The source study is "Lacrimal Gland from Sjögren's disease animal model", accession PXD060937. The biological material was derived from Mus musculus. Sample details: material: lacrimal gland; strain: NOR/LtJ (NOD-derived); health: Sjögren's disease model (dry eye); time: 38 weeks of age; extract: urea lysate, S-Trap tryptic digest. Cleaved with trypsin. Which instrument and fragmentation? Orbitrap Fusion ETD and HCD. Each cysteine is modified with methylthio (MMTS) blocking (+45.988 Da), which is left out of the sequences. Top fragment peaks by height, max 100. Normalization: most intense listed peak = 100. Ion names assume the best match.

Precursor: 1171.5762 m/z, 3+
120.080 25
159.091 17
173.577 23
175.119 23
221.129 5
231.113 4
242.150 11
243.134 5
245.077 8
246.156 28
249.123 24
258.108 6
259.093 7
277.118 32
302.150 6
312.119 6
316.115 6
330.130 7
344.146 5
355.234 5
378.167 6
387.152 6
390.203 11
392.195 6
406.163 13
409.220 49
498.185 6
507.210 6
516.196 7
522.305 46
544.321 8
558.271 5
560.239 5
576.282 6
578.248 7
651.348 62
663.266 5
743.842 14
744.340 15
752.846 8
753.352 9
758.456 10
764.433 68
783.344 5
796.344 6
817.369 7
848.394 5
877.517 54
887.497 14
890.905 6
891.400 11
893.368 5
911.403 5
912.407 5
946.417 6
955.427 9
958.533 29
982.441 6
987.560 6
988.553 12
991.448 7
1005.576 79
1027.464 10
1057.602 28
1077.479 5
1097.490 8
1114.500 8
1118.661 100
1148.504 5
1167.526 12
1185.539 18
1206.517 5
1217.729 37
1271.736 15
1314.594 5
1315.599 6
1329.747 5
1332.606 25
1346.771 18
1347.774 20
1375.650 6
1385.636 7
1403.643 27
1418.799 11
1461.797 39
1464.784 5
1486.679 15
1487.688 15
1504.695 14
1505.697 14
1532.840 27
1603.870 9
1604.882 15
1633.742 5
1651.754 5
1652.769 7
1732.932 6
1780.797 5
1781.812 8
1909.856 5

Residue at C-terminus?
Arginine (R)

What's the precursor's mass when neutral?
3511.707 Da, the result of (m/z minus 1.00728) times 3.

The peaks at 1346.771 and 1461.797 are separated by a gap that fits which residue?
Observed 115.026, residue mass 115.027, matched to aspartate (D).

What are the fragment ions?
175.12	y1
246.16	y2
409.22	y3
522.31	y4
651.35	y5
764.43	y6
877.52	y7
1005.58	y8
1118.66	y9
1217.73	y10
1346.77	y11
1461.80	y12
1532.84	y13
1603.87	y14
1732.93	y15
277.12	b2
390.20	b3
576.28	b4
1027.46	b8
1114.50	b9
1185.54	b10
1332.61	b11
1403.64	b12
1504.70	b13
752.85	b13^2
1651.75	b14
1780.80	b15
890.91	b15^2
1909.86	b16
955.43	b16^2
1148.50	b20^2
392.20	y3-NH3
987.56	y8-H2O
988.55	y8-NH3
1329.75	y11-NH3
558.27	b4-H2O
1167.53	b10-H2O
1314.59	b11-H2O
1385.64	b12-H2O
1486.68	b13-H2O
743.84	b13-H2O^2
744.34	b13-NH3^2
1633.74	b14-H2O
817.37	b14-H2O^2
946.42	b16-H2O^2
982.44	b17-NH3^2
249.12	a2
1375.65	a12
242.15	internal-LQ
243.13	internal-LE
245.08	internal-DE
258.11	internal-QE
259.09	internal-EE
312.12	internal-EEA-H2O
316.12	internal-ADE
330.13	internal-EEA
344.15	internal-DEV
355.23	internal-LQI
378.17	internal-TFE
387.15	internal-EAAD
406.16	internal-FEE
507.21	internal-TFEE
120.08	Imm-F
159.09	Imm-W
753.35	b13^2 iso1
891.40	b15^2 iso1
1315.60	b11-H2O iso1
1347.77	y11 iso1
1487.69	b13-H2O iso1
1505.70	b13 iso1
1604.88	y14 iso1
1652.77	b14 iso1
1781.81	b15 iso1

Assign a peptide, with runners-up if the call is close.
EFLWQEGHSAFATFEEAADEVLQILELYAR
Reliability: 99%

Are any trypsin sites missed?
It has none.

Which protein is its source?
Bifunctional glutamate/proline--tRNA ligase (Eprs1, Q8CGC7), residues 1166 to 1195.

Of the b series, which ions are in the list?
b2, b3, b4, b8, b9, b10, b11, b12, b13, b14, b15, b16 and b20.